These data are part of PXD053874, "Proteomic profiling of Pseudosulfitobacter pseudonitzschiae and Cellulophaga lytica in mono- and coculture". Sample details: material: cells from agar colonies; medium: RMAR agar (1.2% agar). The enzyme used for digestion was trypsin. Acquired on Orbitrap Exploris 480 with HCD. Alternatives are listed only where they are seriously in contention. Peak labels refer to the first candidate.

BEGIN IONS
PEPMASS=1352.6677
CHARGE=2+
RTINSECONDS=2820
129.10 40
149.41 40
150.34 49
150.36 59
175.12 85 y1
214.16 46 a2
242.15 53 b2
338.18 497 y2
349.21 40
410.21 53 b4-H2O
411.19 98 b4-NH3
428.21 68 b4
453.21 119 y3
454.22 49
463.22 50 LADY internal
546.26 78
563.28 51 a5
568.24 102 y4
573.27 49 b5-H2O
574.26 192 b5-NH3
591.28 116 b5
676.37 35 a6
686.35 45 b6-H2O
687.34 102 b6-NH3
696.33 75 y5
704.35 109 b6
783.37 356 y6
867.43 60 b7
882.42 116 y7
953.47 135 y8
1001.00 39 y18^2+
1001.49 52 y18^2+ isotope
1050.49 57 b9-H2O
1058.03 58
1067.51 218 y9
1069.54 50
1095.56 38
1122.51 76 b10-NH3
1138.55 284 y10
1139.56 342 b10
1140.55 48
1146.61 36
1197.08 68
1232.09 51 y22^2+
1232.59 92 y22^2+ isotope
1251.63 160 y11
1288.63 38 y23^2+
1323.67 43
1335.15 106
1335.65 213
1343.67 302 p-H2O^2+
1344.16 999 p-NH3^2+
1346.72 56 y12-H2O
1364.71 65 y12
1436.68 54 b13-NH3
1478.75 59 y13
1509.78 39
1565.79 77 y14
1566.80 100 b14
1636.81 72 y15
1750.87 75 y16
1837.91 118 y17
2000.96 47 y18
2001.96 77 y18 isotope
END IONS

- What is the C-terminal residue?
  Arginine (R)

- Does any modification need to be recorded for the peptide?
  Negative.

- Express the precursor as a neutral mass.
  The value is 2703.321 Da, the product of (m/z − 1.00728) and 2.

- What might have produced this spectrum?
  QLADYLYSNASNLLANAVSKDDYR, 99%

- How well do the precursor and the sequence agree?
  The expected m/z is 1352.6643, making the error +2.5 ppm.

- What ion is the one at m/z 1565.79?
  The peak at m/z 1565.79 is assigned to y14, which represents the last 14 residues (SNLLANAVSKDDYR), charge 1+.

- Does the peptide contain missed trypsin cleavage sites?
  1 found, after K20.

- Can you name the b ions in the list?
  b2, b4, b5, b6, b7, b10 and b14.